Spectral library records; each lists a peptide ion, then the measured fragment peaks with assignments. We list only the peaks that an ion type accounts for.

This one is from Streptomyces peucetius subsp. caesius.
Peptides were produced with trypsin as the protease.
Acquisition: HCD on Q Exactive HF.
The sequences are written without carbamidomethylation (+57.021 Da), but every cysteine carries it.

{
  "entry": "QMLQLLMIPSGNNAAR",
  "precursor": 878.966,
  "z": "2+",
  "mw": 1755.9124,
  "data": [[175.120,21,"y1"],[183.150,24,"int IP-CO"],[211.144,9,"int IP"],[242.148,22,"int LQ"],[260.106,13,"b2"],[355.183,8,"b3-H2O"],[356.161,11,"b3-NH3"],[373.191,25,"b3"],[484.225,19,"b4-NH3"],[486.277,8,"int MLQL"],[597.309,19,"b5-NH3"],[614.328,8,"b5"],[786.385,100,"y8"],[870.453,7,"prec-NH3^2"],[899.470,28,"y9"],[1030.507,50,"y10"],[1143.591,43,"y11"],[1256.682,23,"y12"],[1384.740,12,"y13"]]
}
Match confidence: very strong, 99%

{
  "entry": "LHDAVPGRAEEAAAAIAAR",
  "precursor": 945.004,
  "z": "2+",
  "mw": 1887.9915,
  "data": [[175.119,25,"y1"],[251.150,14,"b2"],[300.166,5,"y3-NH3"],[366.177,7,"b3"],[437.214,17,"b4"],[508.288,6,"a5"],[536.283,22,"b5"],[659.333,5,"b13^2"],[677.366,9,"y14^2"],[694.849,6,"b14^2"],[714.427,13,"y8"],[730.366,12,"b15^2"],[762.418,100,"y16^2"],[819.932,5,"y17^2"],[843.470,7,"y9"],[846.453,4,"b8"],[935.996,11,"prec-H2O^2"],[1043.545,7,"y11"],[1046.534,7,"b10"],[1175.574,5,"b11"],[1336.693,33,"y14-NH3"],[1353.731,4,"y14"]]
}
Match confidence: very strong, 99%

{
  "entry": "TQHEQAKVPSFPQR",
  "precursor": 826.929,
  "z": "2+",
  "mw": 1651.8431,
  "data": [[175.119,20,"y1"],[249.099,5,"int HE-H2O"],[267.108,13,"int HE"],[349.162,6,"b3-H2O"],[367.173,21,"b3"],[377.158,5,"int QHE-H2O"],[383.206,6,"y3-NH3"],[395.167,5,"int QHE"],[400.230,14,"y3"],[466.205,6,"int HEQA"],[468.222,4,"a4"],[496.218,15,"b4"],[624.274,11,"b5"],[695.305,12,"b6"],[712.379,32,"y12^2"],[714.355,4,"y6-NH3"],[731.383,100,"y6"],[823.406,10,"b7"],[830.453,29,"y7"],[904.462,15,"b8-H2O"],[922.476,15,"b8"],[958.551,22,"y8"],[1029.587,28,"y9"],[1157.648,20,"y10"],[1286.684,19,"y11"],[1423.739,7,"y12"]]
}
Match confidence: very strong, 99%

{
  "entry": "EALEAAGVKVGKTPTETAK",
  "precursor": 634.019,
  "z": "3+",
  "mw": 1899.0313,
  "data": [[147.113,22,"y1"],[173.092,81,"a2"],[183.076,44,"b2-H2O"],[201.087,100,"b2"],[201.123,22,"y2-NH3"],[215.139,29,"int LE-CO"],[218.149,22,"y2"],[243.135,62,"int LE"],[296.161,53,"b3-H2O"],[314.171,32,"b3"],[319.197,27,"y3"],[425.206,25,"b4-H2O"],[580.335,28,"y11^2"],[646.341,83,"y6"],[658.379,23,"y13^2"],[693.897,47,"y14^2"],[729.425,68,"y15^2"],[747.387,40,"y7"],[793.943,42,"y16^2"],[850.478,33,"y17^2"],[932.506,88,"y9"],[1031.575,72,"y10"],[1159.664,26,"y11"]]
}
Match confidence: very strong, 99%

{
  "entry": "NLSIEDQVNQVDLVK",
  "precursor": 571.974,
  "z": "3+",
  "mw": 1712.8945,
  "data": [[129.102,34,"y1-H2O"],[130.086,23,"y1-NH3"],[147.113,41,"y1"],[200.139,100,"a2"],[228.134,59,"b2"],[246.181,14,"y2"],[297.155,45,"b3-H2O"],[359.266,16,"y3"],[474.289,26,"y4"],[783.358,13,"b7-NH3"],[815.463,53,"y7"]]
}
Match confidence: very strong, 99%